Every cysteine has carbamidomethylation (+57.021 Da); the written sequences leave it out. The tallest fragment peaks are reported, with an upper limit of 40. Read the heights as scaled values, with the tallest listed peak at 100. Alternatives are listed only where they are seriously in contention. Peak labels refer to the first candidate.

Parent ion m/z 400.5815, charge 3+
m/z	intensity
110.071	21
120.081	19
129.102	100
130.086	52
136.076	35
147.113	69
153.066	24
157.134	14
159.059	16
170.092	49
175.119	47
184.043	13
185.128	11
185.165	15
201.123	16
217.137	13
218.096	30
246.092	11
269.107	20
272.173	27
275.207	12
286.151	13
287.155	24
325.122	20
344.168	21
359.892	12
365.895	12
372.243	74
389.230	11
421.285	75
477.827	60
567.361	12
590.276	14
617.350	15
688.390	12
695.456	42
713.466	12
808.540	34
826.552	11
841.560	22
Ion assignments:
mz,ion
129.102,y1-H2O
130.086,y1-NH3
147.113,y1
218.096,a2
246.092,b2
275.207,y2
421.285,y7++
477.827,y8++
841.560,y7
Assignment: NMLSLRPIKK
Assignment confidence: 0.90
Molecular formula: C53H98N16O13S
Monoisotopic mass: 1198.7220 Da
Precursor error: +0.6 ppm
Matched intensity: 39%
Bonds covered: 4 of 9
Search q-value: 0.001

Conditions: Cleaved with trypsin. These are HCD spectra acquired on Orbitrap Exploris 480.